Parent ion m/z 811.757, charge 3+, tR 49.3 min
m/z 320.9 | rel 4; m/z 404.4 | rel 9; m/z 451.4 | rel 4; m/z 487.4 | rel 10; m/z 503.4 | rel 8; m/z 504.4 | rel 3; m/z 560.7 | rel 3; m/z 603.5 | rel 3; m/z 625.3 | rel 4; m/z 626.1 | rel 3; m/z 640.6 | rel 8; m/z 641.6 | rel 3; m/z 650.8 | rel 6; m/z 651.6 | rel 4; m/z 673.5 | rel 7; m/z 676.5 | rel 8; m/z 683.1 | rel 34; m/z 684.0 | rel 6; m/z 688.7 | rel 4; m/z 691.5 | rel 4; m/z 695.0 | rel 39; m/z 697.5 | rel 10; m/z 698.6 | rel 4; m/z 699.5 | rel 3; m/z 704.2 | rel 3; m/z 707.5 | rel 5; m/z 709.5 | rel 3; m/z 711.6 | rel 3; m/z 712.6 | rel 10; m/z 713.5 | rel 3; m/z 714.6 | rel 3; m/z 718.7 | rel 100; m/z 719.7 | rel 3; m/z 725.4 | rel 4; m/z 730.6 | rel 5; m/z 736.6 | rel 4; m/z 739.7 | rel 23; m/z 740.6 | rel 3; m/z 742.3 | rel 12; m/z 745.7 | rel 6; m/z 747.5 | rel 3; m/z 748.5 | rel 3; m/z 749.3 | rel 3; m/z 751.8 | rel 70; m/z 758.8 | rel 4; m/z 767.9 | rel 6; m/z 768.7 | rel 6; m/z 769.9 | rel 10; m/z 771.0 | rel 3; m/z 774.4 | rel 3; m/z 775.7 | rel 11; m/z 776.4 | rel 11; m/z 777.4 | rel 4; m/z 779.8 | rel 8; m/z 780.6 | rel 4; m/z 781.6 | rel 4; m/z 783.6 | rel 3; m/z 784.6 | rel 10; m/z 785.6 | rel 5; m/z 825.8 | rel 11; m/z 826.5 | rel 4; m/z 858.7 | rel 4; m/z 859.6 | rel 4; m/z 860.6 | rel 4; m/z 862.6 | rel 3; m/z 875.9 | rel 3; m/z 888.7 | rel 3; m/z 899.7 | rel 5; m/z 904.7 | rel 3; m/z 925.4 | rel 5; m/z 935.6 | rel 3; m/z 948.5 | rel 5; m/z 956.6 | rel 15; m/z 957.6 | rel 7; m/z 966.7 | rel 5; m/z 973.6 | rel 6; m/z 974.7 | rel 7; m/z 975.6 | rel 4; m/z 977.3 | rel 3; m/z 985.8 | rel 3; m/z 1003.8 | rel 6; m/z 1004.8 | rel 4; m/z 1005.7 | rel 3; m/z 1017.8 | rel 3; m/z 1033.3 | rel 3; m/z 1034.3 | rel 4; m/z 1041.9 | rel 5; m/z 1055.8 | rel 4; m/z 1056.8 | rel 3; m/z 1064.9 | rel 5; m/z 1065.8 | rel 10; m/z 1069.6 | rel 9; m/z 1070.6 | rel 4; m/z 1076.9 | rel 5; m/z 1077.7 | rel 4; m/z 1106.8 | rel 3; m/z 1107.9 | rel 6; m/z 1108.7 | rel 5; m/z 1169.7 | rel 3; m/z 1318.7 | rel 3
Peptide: [+304.2054]-VVHAFDM[+15.9949]EDLGDK[+304.2054]AVY
Confidence: firm
Chemical formula: C95[13C]14H169N25[15N]2O33S; Theoretical neutral mass: 2432.2507 Da; Backbone bonds with an ion: 13 of 15; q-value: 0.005; From protein: CDGSH iron-sulfur domain-containing protein 1 (Cisd1, B0K020); Position in protein: 56-71; Precursor neutral mass: 2432.249 Da; Peptide ends: one end was not made by the enzyme; Order taken from the database: M7-D9
Fragment assignments: 404.4 is b(1); 487.4 is b(6)^2; 503.4 is b(2); 504.4 is b(2) isotope; 640.6 is b(3); 641.6 is b(3) isotope; 683.1 is b(9)^2; 695.0 is b(13)^3; 711.6 is b(4); 718.7 is b(14)^3; 739.7 is b(10)^2; 751.8 is b(15)^3; 784.6 is y(4); 785.6 is y(4) isotope; 825.8 is b(12)^2; 858.7 is b(5); 899.7 is y(5); 956.6 is y(6); 957.6 is y(6) isotope; 973.6 is b(6); 1069.6 is y(7); 1070.6 is y(7) isotope

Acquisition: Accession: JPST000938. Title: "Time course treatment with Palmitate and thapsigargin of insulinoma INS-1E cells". Source species: Rattus rattus. Sample conditions: material: INS-1E insulinoma cells; strain: INS-1E. The proteins were cleaved with trypsin. Note that the data were acquired on LTQ Orbitrap Velos with CID fragmentation. The fragment scans are low resolution (about ±0.5 m/z).